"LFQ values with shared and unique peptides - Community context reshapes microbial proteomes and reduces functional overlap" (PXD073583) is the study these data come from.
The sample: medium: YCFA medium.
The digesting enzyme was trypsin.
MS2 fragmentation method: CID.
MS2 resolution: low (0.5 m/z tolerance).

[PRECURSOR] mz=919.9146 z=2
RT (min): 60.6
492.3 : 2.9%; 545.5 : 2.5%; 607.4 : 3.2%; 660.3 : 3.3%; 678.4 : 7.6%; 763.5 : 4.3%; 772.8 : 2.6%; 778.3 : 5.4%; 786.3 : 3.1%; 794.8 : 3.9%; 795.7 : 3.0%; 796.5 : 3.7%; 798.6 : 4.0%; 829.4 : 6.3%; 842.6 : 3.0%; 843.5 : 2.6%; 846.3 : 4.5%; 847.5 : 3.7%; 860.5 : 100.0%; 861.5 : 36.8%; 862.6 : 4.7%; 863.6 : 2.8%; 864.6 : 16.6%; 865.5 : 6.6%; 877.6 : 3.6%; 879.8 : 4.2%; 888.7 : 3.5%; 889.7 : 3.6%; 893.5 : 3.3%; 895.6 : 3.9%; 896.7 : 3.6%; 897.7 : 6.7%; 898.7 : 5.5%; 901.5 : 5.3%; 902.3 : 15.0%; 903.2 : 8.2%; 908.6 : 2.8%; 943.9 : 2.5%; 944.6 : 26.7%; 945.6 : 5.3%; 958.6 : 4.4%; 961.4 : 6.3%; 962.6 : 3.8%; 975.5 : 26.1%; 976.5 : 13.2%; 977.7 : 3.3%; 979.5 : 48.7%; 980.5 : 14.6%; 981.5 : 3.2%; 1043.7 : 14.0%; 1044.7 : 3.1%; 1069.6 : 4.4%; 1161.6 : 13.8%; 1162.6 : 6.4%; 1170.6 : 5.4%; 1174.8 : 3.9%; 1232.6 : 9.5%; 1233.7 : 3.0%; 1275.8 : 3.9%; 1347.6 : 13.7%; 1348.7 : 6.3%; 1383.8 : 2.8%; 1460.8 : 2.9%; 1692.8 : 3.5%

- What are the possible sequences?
  1. YSQIDAWDPPQEFDK (99%)

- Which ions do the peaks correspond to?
  b(4) 492.3
b(5) 607.4
b(6) 678.4
y(6) 763.5
y(7) 860.5
y(7) M+1 861.5
b(7) 864.6
b(7) M+1 865.5
b(8)-H2O 961.4
y(8) 975.5
y(8) M+1 976.5
b(8) 979.5
b(8) M+1 980.5
y(9) 1161.6
y(9) M+1 1162.6
y(10) 1232.6
y(10) M+1 1233.7
y(11) 1347.6
y(11) M+1 1348.7
y(12) 1460.8
b(14) 1692.8

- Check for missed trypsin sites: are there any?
  There are none.

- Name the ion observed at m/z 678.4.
  m/z 678.4 represents b(6), namely the first 6 residues (YSQIDA), charge 1+.

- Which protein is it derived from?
  Uncharacterized protein (SAMN02745229_03920, A0A1M6FI93, Butyrivibrio fibrisolvens), residues 269 to 283.